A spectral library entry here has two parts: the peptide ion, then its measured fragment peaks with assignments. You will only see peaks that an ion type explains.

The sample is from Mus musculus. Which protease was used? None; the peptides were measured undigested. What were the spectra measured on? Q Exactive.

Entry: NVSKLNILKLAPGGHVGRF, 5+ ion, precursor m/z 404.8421
110.071	10	immonium H
120.080	5	immonium F
127.086	9	int PG-CO
141.102	5	int AP-CO
155.081	1	int PG
157.133	2	int LA-CO
169.096	5	int AP
185.128	2	int LA
186.123	15	a2
198.122	1	int SK-H2O
200.139	1	int LN-CO
214.117	2	b2
216.133	4	int SK
228.133	5	int LN
242.184	2	int KL
313.223	2	int KLA
341.218	4	int LNI
349.160	2	int PGGH
379.207	10	y3
433.259	4	b8-NH3 2+
443.258	2	int SKLN
478.275	14	y4
615.334	7	y5
672.353	5	y6
729.374	21	y7
826.428	100	y8
897.466	18	y9
1010.555	8	y10
1138.640	14	y11
1251.724	10	y12
1364.804	4	y13
1478.850	9	y14
1591.931	25	y15
1702.999	6	y16-NH3
1720.046	3	y16
1807.067	50	y17
Est. probability: 0.99

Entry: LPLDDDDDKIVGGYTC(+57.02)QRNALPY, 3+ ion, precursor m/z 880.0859
136.075	5	immonium Y
183.148	14	a2
211.143	12	b2
279.132	100	y2
326.170	3	int PLD
392.216	3	y3
439.253	3	b4
441.196	2	int PLDD
669.306	2	b6
784.330	4	b7
899.360	6	b8
1021.486	5	y8
1027.452	10	b9
1122.524	13	y9
1140.535	7	b10
1180.559	2	b21 2+
1211.610	3	a11
1220.576	15	b22-NH3 2+
1239.606	7	b11
1342.625	4	y11
1399.640	12	y12
1498.707	7	y13
2219.031	20	a20
2229.005	8	b20-H2O
2247.031	72	b20
2315.029	8	y20
2332.113	28	a21
2343.094	7	b21-NH3
2360.107	91	b21
2428.103	9	y21
2638.242	11	p
Est. probability: 0.99